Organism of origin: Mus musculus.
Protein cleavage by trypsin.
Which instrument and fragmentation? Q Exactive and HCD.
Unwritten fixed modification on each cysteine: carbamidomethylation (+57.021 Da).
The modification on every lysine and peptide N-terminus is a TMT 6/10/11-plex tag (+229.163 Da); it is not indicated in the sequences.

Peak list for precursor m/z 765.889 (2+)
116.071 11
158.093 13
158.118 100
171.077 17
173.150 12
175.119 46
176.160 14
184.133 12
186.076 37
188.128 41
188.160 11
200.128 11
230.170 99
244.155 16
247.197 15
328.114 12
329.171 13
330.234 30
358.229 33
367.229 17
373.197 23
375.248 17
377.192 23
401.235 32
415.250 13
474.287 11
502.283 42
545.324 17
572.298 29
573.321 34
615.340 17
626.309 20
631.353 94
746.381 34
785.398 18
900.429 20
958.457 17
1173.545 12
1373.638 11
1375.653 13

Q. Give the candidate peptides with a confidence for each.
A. QGSAPDDSGAGLAR
Match confidence: firm
Runners-up: nothing close

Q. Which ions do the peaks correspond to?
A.
  158.093 y1-NH3
  175.119 y1
  230.170 cleaved tag
  328.114 internal-PDD
  330.234 a1
  358.229 b1
  415.250 b2
  474.287 a3
  502.283 b3
  545.324 a4
  573.321 b4
  631.353 y7
  746.381 y8
  785.398 b6
  900.429 b7
  958.457 y10
  1173.545 y13

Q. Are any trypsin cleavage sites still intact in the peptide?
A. It has none.